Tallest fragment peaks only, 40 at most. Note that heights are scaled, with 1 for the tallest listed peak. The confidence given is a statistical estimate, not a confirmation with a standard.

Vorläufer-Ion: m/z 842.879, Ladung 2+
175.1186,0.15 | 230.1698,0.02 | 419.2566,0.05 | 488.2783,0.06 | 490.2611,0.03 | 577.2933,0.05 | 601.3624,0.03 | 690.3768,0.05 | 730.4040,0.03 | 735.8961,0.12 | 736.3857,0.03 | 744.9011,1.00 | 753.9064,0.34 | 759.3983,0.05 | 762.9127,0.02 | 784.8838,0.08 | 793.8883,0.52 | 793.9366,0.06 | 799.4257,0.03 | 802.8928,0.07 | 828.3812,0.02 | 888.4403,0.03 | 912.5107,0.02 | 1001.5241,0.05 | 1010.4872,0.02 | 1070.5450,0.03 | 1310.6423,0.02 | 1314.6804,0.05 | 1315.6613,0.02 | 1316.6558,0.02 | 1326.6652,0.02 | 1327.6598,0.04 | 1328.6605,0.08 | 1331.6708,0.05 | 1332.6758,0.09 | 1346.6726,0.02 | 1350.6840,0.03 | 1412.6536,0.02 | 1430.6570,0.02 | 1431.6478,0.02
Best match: (+304.21)-NS(+79.97)LES(+79.97)ISSIDR
Assignment confidence: 0.99
Other possibilities: nothing close
Formula: C57[13C]7H112N16[15N]2O30P2
Share of listed intensity explained: 33%
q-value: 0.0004
Source protein: Protein scribble homolog (SCRIB, Q14160)
Residues: 1219-1229
Taxon: Homo sapiens
Annotated peaks: [(175.1186, "y1"), (490.2611, "y4"), (577.2933, "y5"), (690.3768, "y6"), (419.2566, "b1"), (828.3812, "b4"), (759.3983, "y7-H3PO4"), (888.4403, "y8-H3PO4"), (1001.5241, "y9-H3PO4"), (488.2783, "b2-H3PO4"), (601.3624, "b3-H3PO4"), (730.4040, "b4-H3PO4"), (1010.4872, "b6-H3PO4"), (1412.6536, "b10-H3PO4"), (793.8883, "precursor-H3PO4²⁺")]

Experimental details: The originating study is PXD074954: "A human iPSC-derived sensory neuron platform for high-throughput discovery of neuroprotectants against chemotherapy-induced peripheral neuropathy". The specimen is from Homo sapiens. Conditions of this sample: run type: fraction series; extract: Fe-NTA phosphopeptide enrichment; fraction: 17. The proteins were cleaved with trypsin. Spectra were recorded on Orbitrap Ascend using HCD fragmentation.